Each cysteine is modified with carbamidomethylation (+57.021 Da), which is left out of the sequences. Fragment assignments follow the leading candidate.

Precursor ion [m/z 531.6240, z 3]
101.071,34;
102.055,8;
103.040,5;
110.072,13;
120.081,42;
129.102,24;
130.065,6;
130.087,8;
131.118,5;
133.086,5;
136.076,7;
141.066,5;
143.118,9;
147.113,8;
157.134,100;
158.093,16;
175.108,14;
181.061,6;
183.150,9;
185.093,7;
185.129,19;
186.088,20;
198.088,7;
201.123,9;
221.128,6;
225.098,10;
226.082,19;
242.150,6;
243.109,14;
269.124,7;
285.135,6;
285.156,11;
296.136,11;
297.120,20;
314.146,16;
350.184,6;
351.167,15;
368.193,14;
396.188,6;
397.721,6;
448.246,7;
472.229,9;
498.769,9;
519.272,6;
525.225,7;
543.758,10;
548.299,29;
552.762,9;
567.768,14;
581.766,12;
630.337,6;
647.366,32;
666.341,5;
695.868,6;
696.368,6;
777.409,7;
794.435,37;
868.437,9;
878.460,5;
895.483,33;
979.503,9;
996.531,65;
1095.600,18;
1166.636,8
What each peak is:
147.11	y1
548.30	y4
647.37	y5
794.44	y6
397.72	y6^2+
895.48	y7
448.25	y7^2+
996.53	y8
498.77	y8^2+
1095.60	y9
1166.64	y10
185.13	b2
129.10	y1-H2O
130.09	y1-NH3
630.34	y5-NH3
777.41	y6-NH3
878.46	y7-NH3
979.50	y8-NH3
695.87	y12-H2O^2+
157.13	a2
158.09	int. NA-CO
186.09	int. NA
201.12	int. VT
242.15	int. LQ
243.11	int. QN
285.16	int. NAV
314.15	int. QNA
101.07	Q immonium
120.08	F immonium
696.37	y12-H2O^2+ 13C
Rank 1: ALQNAVTTFVNRMK (prob. 99%)
PTMs: none
Formula: C69H117N21O20S
Calculated mass: 1591.8504 Da
Error: -0.2 ppm
Explained intensity: 67%
Taxon: Homo sapiens
Measured neutral mass: 1591.850 Da

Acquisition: Material from Homo sapiens was analysed. Recorded for this sample: strain: EBV-transformed B-lymphoblastoid cell line; material: cells; medium: RPMI with 10% fetal calf serum; extract: HLA-DQ bound peptides, anti-DQ affinity purification and acid elution; method: nano-LC C18, Q Exactive data-dependent acquisition, positive mode. Frag. method: HCD.